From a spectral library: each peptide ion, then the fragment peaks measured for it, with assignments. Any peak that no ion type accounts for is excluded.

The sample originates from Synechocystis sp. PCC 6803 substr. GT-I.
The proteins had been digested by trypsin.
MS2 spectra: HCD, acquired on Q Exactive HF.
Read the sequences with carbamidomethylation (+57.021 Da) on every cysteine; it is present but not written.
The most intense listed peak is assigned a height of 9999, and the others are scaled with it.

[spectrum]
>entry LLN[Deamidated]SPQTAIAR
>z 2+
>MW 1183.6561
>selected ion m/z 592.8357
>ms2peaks
86.10:9657 (immonium L/I)
101.07:404 (immonium Q)
175.07:580 (int N[Deamidated]S-CO)
175.12:722 (y1)
199.18:9149 (a2)
203.07:478 (int N[Deamidated]S)
226.12:405 (int PQ)
227.18:3015 (b2)
229.12:156 (int LN[Deamidated])
246.16:442 (y2)
298.14:422 (int LN[Deamidated]S-H2O)
316.15:792 (int LN[Deamidated]S)
342.20:474 (b3)
359.24:142 (y3)
369.72:496 (y7-H2O++)
378.72:4199 (y7++)
401.24:186 (a4)
411.22:147 (b4-H2O)
422.24:368 (y8++)
429.23:407 (b4)
430.28:580 (y4)
470.75:145 (y9-H2O++)
531.32:997 (y5)
536.29:828 (y10++)
659.39:445 (y6)
756.44:7426 (y7)
808.42:169 (b8-H2O)
843.47:2358 (y8)
958.50:9999 (y9)
1071.58:462 (y10)
Conf.: 99%

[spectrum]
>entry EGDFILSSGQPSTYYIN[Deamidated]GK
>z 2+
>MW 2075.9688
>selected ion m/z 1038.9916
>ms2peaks
186.09:717 (int GQ)
204.13:2281 (y2)
233.16:1124 (int FI-CO)
261.16:1452 (int FI)
263.10:659 (int DF)
283.14:872 (int GQP)
284.09:1731 (b3-H2O)
302.10:3327 (b3)
319.16:6791 (y3)
320.12:1081 (int GDF)
421.17:3239 (a4)
431.16:2578 (b4-H2O)
432.25:2680 (y4)
433.21:1166 (int GDFI)
449.17:3630 (b4)
534.26:3081 (a5)
544.24:2583 (b5-H2O)
562.25:3388 (b5)
595.31:3169 (y5)
647.34:900 (a6)
657.32:1074 (b6-H2O)
675.34:1385 (b6)
725.35:1438 (int PSTYYI)
758.37:1616 (y6)
859.42:982 (y7)
1025.50:1041 (y9-H2O)
1034.47:627 (b10)
1043.50:9999 (y9)
1154.54:826 (y10-NH3)
1228.58:3181 (y11)
1315.62:3523 (y12)
1402.65:6674 (y13)
1497.73:690 (y14-H2O)
1515.73:4748 (y14)
1628.82:677 (y15)
Conf.: 99%

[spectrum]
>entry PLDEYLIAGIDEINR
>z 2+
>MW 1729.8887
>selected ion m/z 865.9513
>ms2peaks
157.13:948 (int IA-CO)
175.12:1080 (y1)
183.15:3232 (a2)
185.13:5278 (int IA)
201.12:330 (int LD-CO)
211.14:1588 (b2)
229.12:480 (int LD)
289.16:393 (y2)
298.21:6655 (int LIA)
326.17:4314 (b3)
357.18:1252 (int EIN)
408.14:1439 (int DEY)
427.22:924 (a4)
455.21:2851 (b4)
521.23:1150 (int LDEY)
531.29:1695 (y4)
590.28:1921 (a5)
618.28:2973 (b5)
646.32:1125 (y5)
703.37:1092 (y12++)
731.36:3147 (b6)
759.40:357 (y6)
816.42:5341 (y7)
887.46:9999 (y8)
915.49:349 (b8)
1000.54:7011 (y9)
1113.63:5517 (y10)
1276.69:2683 (y11)
1405.74:761 (y12)
1520.76:2590 (y13)
Conf.: 99%